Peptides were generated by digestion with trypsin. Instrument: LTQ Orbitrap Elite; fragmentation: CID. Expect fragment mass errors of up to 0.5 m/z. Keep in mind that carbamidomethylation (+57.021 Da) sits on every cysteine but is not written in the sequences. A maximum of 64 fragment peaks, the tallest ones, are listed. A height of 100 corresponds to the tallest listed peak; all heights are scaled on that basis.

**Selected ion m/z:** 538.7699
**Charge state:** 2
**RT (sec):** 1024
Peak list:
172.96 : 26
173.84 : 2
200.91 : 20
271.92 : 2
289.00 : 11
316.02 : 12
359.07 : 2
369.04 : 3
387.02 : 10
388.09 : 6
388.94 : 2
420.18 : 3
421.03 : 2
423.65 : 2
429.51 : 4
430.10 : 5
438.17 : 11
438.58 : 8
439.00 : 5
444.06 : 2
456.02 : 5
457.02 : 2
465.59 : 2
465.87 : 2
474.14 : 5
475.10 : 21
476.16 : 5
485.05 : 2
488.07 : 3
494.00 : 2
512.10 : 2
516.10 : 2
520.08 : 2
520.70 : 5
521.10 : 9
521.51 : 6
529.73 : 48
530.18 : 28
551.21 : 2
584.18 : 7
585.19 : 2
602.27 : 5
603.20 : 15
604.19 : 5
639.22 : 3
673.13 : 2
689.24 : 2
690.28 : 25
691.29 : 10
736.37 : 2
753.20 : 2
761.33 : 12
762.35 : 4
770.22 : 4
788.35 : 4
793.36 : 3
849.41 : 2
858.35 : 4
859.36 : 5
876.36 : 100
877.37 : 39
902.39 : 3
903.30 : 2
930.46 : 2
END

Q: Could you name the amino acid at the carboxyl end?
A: Arginine, R.

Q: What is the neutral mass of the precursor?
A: Taking the proton mass 1.00728 off the m/z and then multiplying by 2 gives 1075.525 Da.

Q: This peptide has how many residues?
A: 10 amino acid residues.

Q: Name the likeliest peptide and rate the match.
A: TVDASQSVNR - near certain, 99%

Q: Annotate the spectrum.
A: a2+ (172.96), b2+ (200.91), y2+ (289.00), b3+ (316.02), a4+ (359.07), b4-H2O+ (369.04), b4+ (387.02), y3+ (388.09), y3+ M+1 (388.94), y8++ (438.58), b5-H2O+ (456.02), b5-H2O+ M+1 (457.02), b5+ (474.14), y4+ (475.10), y4+ M+1 (476.16), parent-H2O++ (529.73), b6-H2O+ (584.18), b6+ (602.27), y5+ (603.20), y5+ M+1 (604.19), b7+ (689.24), y6+ (690.28), y6+ M+1 (691.29), y7+ (761.33), y7+ M+1 (762.35), b8-H2O+ (770.22), b8+ (788.35), y8-H2O+ (858.35), y8-NH3+ (859.36), y8+ (876.36), y8+ M+1 (877.37), b9+ (902.39), b9+ M+1 (903.30)

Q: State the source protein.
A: Solute-binding protein family 5 domain-containing protein (A4A59_23240, A0A154IFF4, Rhizobium leguminosarum), residues 480 to 489 (other genes whose proteins hold it: 5).

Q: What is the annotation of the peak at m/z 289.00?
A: The ion y2+ gives the peak at m/z 289.00; it corresponds to the last 2 residues (NR), charge 1+.

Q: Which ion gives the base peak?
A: The ion observed at m/z 876.36 is y8+. It represents the last 8 residues (DASQSVNR), charge 1+.

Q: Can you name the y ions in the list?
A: y2, y3, y4, y5, y6, y7 and y8.